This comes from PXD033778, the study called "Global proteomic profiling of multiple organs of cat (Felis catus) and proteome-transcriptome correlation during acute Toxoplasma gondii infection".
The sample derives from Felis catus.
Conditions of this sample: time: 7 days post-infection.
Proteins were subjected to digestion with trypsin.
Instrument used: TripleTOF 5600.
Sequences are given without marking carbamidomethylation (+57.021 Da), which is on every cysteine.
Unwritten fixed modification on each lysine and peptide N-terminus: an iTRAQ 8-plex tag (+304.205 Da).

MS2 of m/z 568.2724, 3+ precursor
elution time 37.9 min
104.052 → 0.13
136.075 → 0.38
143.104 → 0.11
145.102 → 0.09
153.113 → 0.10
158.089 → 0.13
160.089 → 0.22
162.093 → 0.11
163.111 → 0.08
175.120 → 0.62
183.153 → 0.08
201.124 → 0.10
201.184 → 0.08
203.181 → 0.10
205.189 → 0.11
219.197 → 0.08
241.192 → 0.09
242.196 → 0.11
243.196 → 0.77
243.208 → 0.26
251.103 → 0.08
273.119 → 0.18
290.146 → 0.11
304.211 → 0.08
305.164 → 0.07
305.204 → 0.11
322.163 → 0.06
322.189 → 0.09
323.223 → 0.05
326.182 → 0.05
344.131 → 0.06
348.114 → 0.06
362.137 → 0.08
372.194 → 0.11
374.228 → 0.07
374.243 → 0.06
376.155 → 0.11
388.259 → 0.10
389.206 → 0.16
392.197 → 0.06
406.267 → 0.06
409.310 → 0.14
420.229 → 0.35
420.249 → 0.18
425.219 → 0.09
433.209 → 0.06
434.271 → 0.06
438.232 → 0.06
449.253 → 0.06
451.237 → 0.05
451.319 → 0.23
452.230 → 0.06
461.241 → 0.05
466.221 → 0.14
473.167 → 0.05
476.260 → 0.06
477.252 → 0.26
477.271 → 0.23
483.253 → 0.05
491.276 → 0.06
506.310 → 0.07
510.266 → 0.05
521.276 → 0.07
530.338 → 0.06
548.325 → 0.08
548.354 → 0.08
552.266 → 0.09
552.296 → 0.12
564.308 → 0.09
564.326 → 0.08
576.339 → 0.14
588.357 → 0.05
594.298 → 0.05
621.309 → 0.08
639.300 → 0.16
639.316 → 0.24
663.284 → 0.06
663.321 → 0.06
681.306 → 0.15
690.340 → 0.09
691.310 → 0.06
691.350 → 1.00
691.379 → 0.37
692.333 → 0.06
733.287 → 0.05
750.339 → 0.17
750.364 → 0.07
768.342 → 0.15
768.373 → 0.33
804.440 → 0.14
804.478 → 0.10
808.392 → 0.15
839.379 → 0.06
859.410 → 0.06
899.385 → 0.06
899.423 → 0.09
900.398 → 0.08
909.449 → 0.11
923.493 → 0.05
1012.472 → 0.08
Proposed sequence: DGVDLMESYVDR [0.99]
Mods: only the fixed ones
Molecular formula: C65[13C]7H115N18[15N]O26S
Monoisotopic mass: 1701.8187 Da
Mass error: -13.7 ppm
Matched intensity: 31%
Source protein: Meiosis regulator for oocyte development (MIOS, A0ABI7WFT9)
Location: 657-668
Taxon: Felis catus
Residues the ladder does not order: D1-G2, S8-V10
Ion assignments: y1 at 175.12, y2 at 290.15, y5 at 639.32, y6 at 768.34, y7 at 899.39, y8 at 1012.47, b2 at 477.25, b3 at 576.34, b4 at 691.35, b5 at 804.44, y2-NH3 at 273.12, y3-NH3 at 372.19, y5-H2O at 621.31, y6-H2O at 750.34, a3 at 548.33, Imm-M at 104.05, Imm-Y at 136.08